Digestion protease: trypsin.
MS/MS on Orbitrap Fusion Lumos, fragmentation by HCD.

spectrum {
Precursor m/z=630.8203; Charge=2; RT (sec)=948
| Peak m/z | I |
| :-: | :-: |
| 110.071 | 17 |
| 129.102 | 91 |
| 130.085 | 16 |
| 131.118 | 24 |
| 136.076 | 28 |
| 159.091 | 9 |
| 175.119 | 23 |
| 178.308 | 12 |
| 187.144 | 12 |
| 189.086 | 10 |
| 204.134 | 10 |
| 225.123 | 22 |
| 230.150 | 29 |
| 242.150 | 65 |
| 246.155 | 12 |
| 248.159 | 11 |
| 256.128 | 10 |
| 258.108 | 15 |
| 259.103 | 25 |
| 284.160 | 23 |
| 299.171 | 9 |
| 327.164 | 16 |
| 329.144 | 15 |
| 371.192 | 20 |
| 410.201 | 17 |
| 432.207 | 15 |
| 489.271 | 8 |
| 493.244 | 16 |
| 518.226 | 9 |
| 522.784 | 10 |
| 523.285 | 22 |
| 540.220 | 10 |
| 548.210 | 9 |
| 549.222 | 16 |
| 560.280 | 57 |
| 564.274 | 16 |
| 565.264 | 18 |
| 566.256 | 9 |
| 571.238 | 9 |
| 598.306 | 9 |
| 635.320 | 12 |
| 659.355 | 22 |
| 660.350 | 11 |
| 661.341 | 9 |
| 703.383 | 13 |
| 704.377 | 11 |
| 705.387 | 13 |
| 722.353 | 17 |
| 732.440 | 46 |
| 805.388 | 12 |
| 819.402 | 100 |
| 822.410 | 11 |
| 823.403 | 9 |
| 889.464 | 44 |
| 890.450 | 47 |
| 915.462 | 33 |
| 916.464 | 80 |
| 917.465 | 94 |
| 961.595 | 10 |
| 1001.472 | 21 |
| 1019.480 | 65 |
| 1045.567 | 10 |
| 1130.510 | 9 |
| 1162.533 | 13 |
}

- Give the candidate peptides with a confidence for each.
  LQEAPSAASQMK
Probability: 0.90
Alternatives: none

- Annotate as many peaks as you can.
  y1-H2O 129.102 | y1-NH3 130.085 | b2-NH3 225.123 | b2 242.150 | int(APS) 256.128 | int(APSA) 327.164 | int(QEA) 329.144 | b3 371.192 | y8++ 410.201 | y4 493.244 | y5 564.274 | y11-H2O++ 565.264 | y6 635.320 | y7 722.353 | y8 819.402 | y9 890.450 | y10-H2O 1001.472 | y10 1019.480 | y11-NH3 1130.510

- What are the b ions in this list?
  b2 and b3.

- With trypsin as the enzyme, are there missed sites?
  There are none.